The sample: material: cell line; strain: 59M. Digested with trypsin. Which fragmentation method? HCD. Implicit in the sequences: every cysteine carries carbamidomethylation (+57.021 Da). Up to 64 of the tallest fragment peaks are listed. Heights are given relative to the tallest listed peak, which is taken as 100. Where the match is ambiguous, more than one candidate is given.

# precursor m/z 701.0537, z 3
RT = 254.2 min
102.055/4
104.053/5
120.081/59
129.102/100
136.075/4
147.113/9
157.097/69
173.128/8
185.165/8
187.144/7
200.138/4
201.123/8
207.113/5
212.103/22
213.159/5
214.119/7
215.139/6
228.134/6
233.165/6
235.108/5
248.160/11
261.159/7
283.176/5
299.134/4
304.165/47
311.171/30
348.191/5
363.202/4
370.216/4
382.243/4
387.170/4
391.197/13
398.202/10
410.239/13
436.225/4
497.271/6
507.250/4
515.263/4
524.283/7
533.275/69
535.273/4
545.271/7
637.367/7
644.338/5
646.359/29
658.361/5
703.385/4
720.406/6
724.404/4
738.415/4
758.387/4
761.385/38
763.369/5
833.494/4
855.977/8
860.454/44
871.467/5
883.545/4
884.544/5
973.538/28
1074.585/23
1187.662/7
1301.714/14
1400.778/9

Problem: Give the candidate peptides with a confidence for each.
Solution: [+43.0058]-IFSPNVVNLTLVDLPGMTK
Confidence: 90%
Competing matches: nothing close

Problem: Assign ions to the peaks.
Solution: 104.053 = imm(M), 120.081 = imm(F), 129.102 = a1, 147.113 = y1, 157.097 = b1, 185.165 = internal-LV-CO, 187.144 = internal-LT-CO, 200.138 = internal-NL-CO, 207.113 = internal-FS-CO, 212.103 = internal-PN, 213.159 = internal-LV, 214.119 = internal-NV, 215.139 = internal-LT, 228.134 = internal-NL, 235.108 = internal-FS, 248.160 = y2, 299.134 = internal-SPN, 304.165 = b2, 311.171 = internal-PNV, 363.202 = a3, 387.170 = internal-PGMT, 391.197 = b3, 398.202 = internal-SPNV, 410.239 = internal-PNVV, 436.225 = y4, 515.263 = y5-H2O, 524.283 = internal-PNVVN, 533.275 = y5, 637.367 = internal-PNVVNL, 646.359 = y6, 761.385 = y7, 855.977 = y16++, 860.454 = y8, 973.538 = y9, 1074.585 = y10, 1187.662 = y11, 1301.714 = y12, 1400.778 = y13